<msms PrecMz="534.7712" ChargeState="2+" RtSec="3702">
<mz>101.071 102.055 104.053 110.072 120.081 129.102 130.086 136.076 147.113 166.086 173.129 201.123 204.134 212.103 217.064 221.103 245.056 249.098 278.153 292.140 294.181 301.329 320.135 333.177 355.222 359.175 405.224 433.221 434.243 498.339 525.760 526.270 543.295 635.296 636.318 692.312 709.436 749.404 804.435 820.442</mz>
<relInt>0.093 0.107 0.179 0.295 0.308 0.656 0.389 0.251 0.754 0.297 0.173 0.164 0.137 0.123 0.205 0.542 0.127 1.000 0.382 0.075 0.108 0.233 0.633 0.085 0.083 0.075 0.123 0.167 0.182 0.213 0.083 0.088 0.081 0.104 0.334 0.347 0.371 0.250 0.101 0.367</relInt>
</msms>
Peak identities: Q immonium 101.071; M immonium 104.053; H immonium 110.072; y1-H2O 129.102; y1-NH3 130.086; y1 147.113; a2 221.103; b2 249.098; y2 278.153; a3 292.140; b3 320.135; CVGV internal 359.175; a4 405.224; b4 433.221; y4 434.243; p-H2O++ 525.760; b6 635.296; y6 636.318; b7 692.312; y7 749.404; y8 820.442
Likeliest peptide: [-17.0265]-QHALCVGVMK
Certainty: near certain
PTMs: cyclisation to pyroglutamate on the N-terminus; Mass error: +2.1 ppm; Bond coverage: 7 of 9; From protein: Malignant T-cell-amplified sequence 1 (Mcts1, Q9DB27); Observed mass: 1067.528 Da; Order not fixed by the main ion series: Q1-H2, C5-V6

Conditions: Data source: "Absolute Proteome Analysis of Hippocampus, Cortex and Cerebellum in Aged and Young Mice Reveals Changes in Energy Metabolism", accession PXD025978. Sample: Mus musculus. The sample: strain: C57BL/10J; extract: SDS lysate, MED FASP LysC and trypsin digest. The sample was digested using trypsin. Data were collected with HCD fragmentation on Q Exactive HF.